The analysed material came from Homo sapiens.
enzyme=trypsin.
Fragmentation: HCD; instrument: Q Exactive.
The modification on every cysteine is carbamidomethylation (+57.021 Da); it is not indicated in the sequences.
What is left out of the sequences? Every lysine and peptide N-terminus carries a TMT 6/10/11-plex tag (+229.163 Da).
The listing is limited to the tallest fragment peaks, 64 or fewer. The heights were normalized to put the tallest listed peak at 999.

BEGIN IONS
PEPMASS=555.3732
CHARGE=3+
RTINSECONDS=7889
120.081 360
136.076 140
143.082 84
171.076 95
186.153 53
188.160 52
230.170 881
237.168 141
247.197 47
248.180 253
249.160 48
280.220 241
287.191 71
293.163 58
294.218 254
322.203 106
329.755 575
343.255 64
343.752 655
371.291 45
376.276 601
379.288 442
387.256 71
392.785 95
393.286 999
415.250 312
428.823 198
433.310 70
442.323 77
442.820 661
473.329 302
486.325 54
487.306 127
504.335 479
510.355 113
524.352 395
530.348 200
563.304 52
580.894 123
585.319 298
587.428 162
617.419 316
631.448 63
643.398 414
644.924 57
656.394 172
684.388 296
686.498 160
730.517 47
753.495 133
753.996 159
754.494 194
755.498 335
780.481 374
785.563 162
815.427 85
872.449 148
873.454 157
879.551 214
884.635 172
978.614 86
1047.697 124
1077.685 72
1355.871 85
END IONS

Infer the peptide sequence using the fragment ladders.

The neutral mass calculated from the precursor m/z 555.3732 and charge 3+ is 1663.098 Da.

y ladder from the C-terminus, baseline water + proton = 19.018:
y1 376.276: +357.258 = K(+229.16)
y2 504.335: +128.059 = Q
y3 617.419: +113.084 = L/I
y4 780.481: +163.062 = Y
y5 879.551: +99.070 = V
y6 978.614: +99.063 = V
y7 1077.685: +99.071 = V
Subtracting the last y ion from MH+: 586.42 = K(+229.16) with the terminal +229.16

b series | from N-terminus | start H+ (1.007):
b1 587.428: +586.421 = K(+229.16) with the terminal +229.16
b2 686.498: +99.070 = V
b3 785.563: +99.065 = V
b4 884.635: +99.072 = V
b5 1047.697: +163.062 = Y
Between the last b ion and the whole peptide (MH+ - H2O): 598.40 = unidentified residues

Answer: the peptide is KVVVYLQK, with calculated mass 1663.100 Da. Note that the steps do not separate L from I.

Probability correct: 99%
Fragment matches: 136.076 = Imm-Y, 230.170 = intact tag, 294.218 = b1²⁺, 343.752 = b2²⁺, 376.276 = y1, 393.286 = b3²⁺, 442.820 = b4²⁺, 486.325 = y2-H2O, 487.306 = y2-NH3, 504.335 = y2, 524.352 = b5²⁺, 580.894 = b6²⁺, 587.428 = b1, 617.419 = y3, 644.924 = b7²⁺, 686.498 = b2, 780.481 = y4, 785.563 = b3, 879.551 = y5, 884.635 = b4, 978.614 = y6, 1047.697 = b5, 1077.685 = y7